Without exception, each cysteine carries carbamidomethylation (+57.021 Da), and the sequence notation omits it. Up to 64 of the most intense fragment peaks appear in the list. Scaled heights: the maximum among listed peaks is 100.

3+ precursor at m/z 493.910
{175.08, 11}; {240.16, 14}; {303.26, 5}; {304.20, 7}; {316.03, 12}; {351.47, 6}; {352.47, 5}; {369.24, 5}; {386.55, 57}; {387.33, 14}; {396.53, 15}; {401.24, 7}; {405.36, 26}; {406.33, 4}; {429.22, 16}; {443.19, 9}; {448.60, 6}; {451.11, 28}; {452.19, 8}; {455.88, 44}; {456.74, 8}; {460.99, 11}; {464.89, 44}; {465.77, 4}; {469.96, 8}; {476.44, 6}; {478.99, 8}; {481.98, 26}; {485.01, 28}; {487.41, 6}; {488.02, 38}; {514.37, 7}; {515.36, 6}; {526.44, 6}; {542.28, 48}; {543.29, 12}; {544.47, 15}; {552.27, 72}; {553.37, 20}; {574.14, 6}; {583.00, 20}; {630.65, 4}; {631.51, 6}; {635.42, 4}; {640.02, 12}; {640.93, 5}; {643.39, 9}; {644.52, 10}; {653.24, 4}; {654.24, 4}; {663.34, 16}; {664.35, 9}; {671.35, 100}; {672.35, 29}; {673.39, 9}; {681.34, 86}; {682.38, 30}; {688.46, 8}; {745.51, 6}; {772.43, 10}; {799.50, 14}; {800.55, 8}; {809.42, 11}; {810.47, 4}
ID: M(ox)AD(-h2o)LLEKETFER
Assignment confidence: 0.90
PTMs: oxidation on M1 and dehydration on D3
Molecular formula: C64H102N16O22S
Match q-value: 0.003
Protein match: Adenylosuccinate synthetase (purA, P65884)
Residues: 147-158
Taxon: Staphylococcus aureus
Stretches of unproven order: M1-A2
Annotated peaks:
175.08: y1+
304.20: y2+
316.03: b3+
401.24: a4+
405.36: y6++
429.22: b4+
451.11: y3+
452.19: y3+ isotope
455.88: b8-H2O++
464.89: b8++
469.96: y7++
488.02: prec-H2O+++
526.44: y8++
542.28: b5+
543.29: b5+ isotope
552.27: y4+
553.37: y4+ isotope
583.00: y9++
631.51: y10++
644.52: b11-H2O++
663.34: y5-H2O+
671.35: b6+
672.35: b6+ isotope
681.34: y5+
682.38: y5+ isotope
799.50: b7+
800.55: b7+ isotope
809.42: y6+
810.47: y6+ isotope

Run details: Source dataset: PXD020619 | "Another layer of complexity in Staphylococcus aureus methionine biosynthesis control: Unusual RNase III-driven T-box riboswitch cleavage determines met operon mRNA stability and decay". Origin (species): Staphylococcus aureus subsp. aureus str. Newman. Proteolytic enzyme: trypsin. For these spectra the fragmentation method was CID. Expect fragment mass errors of up to 0.5 m/z.